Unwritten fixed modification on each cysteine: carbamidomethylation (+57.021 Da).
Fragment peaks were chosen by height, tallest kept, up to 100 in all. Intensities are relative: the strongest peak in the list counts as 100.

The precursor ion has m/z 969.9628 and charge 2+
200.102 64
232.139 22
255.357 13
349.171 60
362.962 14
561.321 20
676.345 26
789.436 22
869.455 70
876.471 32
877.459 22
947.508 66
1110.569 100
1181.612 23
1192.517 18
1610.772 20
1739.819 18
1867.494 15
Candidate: AQEGSENLYASIDLVSDK
Posterior probability: 90%
Modifications: none; Backbone bonds with an ion: 9 of 17; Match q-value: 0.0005; From protein: Ribosome hibernation promotion factor (hpf, P47908); Precursor neutral mass: 1937.911 Da; Residues the ladder does not order: A1-Q2, G4-L8, L14-V15, S16-K18
Labelled peaks:
y3 349.171
y5 561.321
y6 676.345
y7 789.436
y8 876.471
y9 947.508
y10 1110.569
y15 1610.772
y16 1739.819
b2 200.102

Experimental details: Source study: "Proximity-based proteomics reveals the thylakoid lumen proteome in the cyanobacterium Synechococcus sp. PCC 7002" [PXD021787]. The study covers Synechococcus sp. and Picosynechococcus sp. PCC 7002. APEX2 proximity labelling was used to map the thylakoid lumen proteome of the cyanobacterium Synechococcus sp. PCC 7002. Biotinylated proteins from cells expressing lumen-targeted PsbU-APEX2 were compared with those from cells expressing cytoplasmic GFP-APEX2 (two independent samples each) by label-free proteomics. Conditions of this sample: strain: PCC 7002; material: cells; medium: A+ medium, 37 °C, continuous light; treatment: biotin-phenol 2.5 mM 30 min then H2O2 10 mM 1 min (APEX2 labelling); extract: streptavidin enrichment of biotinylated proteins, on-bead trypsin digest. Proteins were digested with trypsin. Instrument | Q Exactive HF-X. Charge deconvolution was applied to those fragments whose charge was readable.